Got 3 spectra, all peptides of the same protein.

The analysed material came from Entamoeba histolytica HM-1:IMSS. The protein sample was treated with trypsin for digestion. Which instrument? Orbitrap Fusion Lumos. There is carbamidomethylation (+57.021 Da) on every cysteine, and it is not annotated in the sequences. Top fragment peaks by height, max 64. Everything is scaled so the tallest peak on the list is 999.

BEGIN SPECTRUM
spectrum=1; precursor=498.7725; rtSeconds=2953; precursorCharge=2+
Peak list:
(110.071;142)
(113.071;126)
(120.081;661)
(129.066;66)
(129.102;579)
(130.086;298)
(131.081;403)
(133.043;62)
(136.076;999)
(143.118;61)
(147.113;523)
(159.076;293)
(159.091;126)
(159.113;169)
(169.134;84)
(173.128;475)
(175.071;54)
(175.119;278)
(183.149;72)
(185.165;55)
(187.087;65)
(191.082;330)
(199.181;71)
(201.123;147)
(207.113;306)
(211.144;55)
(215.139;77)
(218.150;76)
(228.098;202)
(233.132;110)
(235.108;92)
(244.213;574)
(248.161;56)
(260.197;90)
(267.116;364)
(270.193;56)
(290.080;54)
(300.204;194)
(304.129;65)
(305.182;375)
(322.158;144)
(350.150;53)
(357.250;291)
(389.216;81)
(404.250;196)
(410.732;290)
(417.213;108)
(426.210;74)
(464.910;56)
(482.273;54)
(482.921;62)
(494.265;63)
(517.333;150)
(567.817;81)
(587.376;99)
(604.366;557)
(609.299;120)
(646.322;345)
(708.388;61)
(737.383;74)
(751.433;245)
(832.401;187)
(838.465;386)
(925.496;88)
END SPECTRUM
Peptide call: ASSFSLVSAK
Probability correct: 0.99
Peak identities:
120.081	F immonium
129.102	y1-H2O
604.366	y6
147.113	y1
131.081	a2
838.465	y8
305.182	y3
130.086	y1-NH3
159.076	b2
410.732	y8-H2O²⁺
751.433	y7
228.098	b3-H2O
404.250	y4
517.333	y5
201.123	y2-NH3
925.496	y9
218.150	y2

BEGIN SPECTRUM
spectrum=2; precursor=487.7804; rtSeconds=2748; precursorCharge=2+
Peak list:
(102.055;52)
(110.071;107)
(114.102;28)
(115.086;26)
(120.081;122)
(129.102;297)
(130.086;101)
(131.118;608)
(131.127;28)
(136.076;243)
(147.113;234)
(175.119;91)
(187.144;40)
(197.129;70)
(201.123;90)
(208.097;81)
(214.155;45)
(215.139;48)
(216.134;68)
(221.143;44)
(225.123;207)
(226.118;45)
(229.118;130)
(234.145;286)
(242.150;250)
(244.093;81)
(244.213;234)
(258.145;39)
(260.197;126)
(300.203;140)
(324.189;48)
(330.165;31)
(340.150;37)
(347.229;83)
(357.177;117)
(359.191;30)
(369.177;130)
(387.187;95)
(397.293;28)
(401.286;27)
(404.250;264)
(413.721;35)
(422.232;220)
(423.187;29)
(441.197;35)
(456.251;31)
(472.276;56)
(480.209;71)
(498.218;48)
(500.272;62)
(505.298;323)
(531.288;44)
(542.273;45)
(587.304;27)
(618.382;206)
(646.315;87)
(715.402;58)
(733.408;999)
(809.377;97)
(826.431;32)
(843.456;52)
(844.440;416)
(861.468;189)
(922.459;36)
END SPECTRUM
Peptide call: LQDLTGLSK
Probability correct: 0.99
Peak identities:
733.408	y7
844.440	y8-NH3
505.298	y5
129.102	y1-H2O
234.145	y2
404.250	y4
242.150	b2
147.113	y1
422.232	y8-H2O²⁺
225.123	b2-NH3
618.382	y6
861.468	y8
229.118	internal DL
357.177	b3
130.086	y1-NH3
387.187	internal DLTG
201.123	internal LS
347.229	y3
244.093	internal QD
197.129	internal LT-H2O
216.134	y2-H2O
715.402	y7-H2O
843.456	y8-H2O
215.139	internal LT
214.155	a2
187.144	internal LT-CO
258.145	internal GLS
340.150	b3-NH3
330.165	internal DLT
359.191	internal TGLS

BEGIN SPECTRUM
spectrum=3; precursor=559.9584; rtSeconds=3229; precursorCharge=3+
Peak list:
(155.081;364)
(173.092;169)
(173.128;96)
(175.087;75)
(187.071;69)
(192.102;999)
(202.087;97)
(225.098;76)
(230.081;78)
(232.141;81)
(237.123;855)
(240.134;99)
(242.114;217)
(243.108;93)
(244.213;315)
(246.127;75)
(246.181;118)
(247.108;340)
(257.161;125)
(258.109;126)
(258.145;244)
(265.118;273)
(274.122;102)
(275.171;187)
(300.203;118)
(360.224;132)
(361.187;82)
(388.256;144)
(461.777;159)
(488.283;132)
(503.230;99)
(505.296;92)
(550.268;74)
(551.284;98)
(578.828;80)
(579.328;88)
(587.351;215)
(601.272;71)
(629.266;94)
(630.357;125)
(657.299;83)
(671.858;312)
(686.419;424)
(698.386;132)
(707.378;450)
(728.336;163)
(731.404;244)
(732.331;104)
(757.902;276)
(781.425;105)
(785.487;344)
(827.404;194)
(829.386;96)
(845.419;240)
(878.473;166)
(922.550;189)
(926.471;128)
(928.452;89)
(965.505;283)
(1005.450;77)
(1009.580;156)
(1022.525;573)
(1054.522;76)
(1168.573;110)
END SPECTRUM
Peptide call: YTAGEFSHVVVQNVK
Probability correct: 0.99
Peak identities:
237.123	a2
707.378	y13²⁺
686.419	y6
785.487	y7
247.108	b2-H2O
671.858	y12²⁺
757.902	y14²⁺
265.118	b2
587.351	y5
922.550	y8
461.777	y8²⁺
1009.580	y9
360.224	y3
488.283	y4
258.109	internal AGE
246.181	y2
505.296	y9²⁺
579.328	y10²⁺ iso1
578.828	y10²⁺
Probably co-isolated: LCM(ox)FYLQK, 2+, precursor 559.77. Ions: b2 274.122, y2 275.171, y3 388.256, y5 698.386, y6 845.419, y7 1005.450

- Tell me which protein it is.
  V-type ATPase, D subunit, putative (EHI_056390, C4M6Y9).

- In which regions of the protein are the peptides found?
  ASSFSLVSAK (63-72), YTAGEFSHVVVQNVK (73-87), LQDLTGLSK (117-125).

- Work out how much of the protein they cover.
  Residues covered: 34; residues in the protein: 253; coverage: 13%.